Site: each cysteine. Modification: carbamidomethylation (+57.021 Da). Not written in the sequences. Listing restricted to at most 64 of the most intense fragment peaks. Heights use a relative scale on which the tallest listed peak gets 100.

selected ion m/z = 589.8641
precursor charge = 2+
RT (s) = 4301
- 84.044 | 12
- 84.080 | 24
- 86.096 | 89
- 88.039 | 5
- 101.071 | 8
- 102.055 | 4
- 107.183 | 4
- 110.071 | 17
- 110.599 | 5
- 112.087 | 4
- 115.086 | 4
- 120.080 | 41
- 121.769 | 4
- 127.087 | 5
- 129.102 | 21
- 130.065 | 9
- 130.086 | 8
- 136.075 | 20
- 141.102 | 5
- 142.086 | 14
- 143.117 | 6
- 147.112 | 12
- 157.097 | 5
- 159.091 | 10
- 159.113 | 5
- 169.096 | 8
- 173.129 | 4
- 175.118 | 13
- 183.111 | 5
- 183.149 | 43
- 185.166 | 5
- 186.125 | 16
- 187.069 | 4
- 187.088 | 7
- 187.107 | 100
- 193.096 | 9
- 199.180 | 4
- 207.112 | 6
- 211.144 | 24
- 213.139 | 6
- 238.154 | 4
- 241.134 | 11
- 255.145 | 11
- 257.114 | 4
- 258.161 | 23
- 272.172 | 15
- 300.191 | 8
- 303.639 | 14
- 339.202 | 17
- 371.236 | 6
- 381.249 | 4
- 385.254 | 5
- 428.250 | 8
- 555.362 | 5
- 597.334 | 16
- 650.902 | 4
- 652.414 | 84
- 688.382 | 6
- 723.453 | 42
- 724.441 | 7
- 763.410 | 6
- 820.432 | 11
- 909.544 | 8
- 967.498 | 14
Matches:
1. VEVKAPGIIPR: 98%
Modified residues: none; Formula: C54H95N15O14; Theoretical neutral mass: 1177.7183 Da; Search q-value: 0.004; Neutral mass: 1177.714 Da
Explained peaks: 84.044 -> Imm-E-H2O; 84.080 -> Imm-K-NH3; 86.096 -> Imm-L/I; 102.055 -> Imm-E; 112.087 -> Imm-R-NH3; 175.118 -> y1; 255.145 -> y2-NH3; 272.172 -> y2; 300.191 -> a3; 339.202 -> internal APGI; 381.249 -> internal PGII; 385.254 -> y3; 428.250 -> internal EVKA; 555.362 -> y5; 652.414 -> y6; 723.453 -> y7

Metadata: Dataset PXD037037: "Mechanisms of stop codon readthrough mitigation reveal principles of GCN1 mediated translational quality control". Species in the dataset: Caenorhabditis elegans and Homo sapiens. The peptides come from proteins digested with trypsin. Note that the data were acquired on Q Exactive HF with HCD fragmentation.